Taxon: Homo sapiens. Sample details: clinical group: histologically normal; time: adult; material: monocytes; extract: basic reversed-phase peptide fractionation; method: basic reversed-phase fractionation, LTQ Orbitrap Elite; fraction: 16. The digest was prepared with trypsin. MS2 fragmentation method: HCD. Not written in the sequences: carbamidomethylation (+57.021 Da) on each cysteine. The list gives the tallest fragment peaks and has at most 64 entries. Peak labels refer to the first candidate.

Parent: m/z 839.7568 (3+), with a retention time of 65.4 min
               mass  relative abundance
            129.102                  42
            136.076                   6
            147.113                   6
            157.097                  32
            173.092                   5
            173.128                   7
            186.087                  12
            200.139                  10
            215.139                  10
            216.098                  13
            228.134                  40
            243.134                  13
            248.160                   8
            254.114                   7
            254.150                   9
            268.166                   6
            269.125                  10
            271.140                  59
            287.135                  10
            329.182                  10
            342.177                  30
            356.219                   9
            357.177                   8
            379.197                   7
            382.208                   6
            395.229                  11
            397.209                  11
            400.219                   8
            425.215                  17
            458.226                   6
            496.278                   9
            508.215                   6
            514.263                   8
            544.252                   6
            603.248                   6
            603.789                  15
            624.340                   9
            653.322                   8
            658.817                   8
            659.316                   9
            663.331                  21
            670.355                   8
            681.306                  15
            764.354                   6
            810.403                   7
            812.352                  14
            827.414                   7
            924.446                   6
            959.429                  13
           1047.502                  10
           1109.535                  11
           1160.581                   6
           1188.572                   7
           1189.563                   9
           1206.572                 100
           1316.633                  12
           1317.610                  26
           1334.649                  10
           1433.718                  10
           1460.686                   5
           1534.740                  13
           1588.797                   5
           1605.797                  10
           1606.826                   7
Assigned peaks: y1 at 147.113, y2 at 248.160, y3 at 395.229, y5 at 663.331, y6 at 810.403, y7 at 924.446, y9 at 1109.535, y10 at 1206.572, y10 2+ at 603.789, y11 at 1334.649, y12 at 1433.718, y13 at 1534.740, y14 at 1605.797, b1 at 157.097, b2 at 271.140, b3 at 342.177, b6 at 670.355, y10-H2O at 1188.572, y10-NH3 at 1189.563, y11-H2O at 1316.633, y11-NH3 at 1317.610, y11-H2O 2+ at 658.817, y11-NH3 2+ at 659.316, b2-NH3 at 254.114, b4-H2O at 425.215, b6-NH3 at 653.322, a1 at 129.102, AT internal at 173.092, NA internal at 186.087, NI-CO internal at 200.139, IE-CO internal at 215.139, TN internal at 216.098, NI internal at 228.134, IE internal at 243.134, NAT-H2O internal at 269.125, NAT internal at 287.135, TNI internal at 329.182, IEL internal at 356.219, NIE internal at 357.177, VQPG internal at 382.208, ATNI internal at 400.219, TNIE internal at 458.226, PGQNF internal at 544.252, PGQNFH internal at 681.306
Best candidate: [Carbamyl]-LNATNIELATVQPGQNFHMFTK, 0.99
Chemical formula: C111H173N31O34S; Monoisotopic mass: 2516.2482 Da; Precursor mass error: +0.1 ppm; Intensity explained: 82%; Source protein: Proteasome subunit alpha type-5 (PSMA5, P28066); Measured neutral mass: 2516.249 Da; Order not shown by the fragments: T4-I6, E7-L8, G14-Q15, H18-M19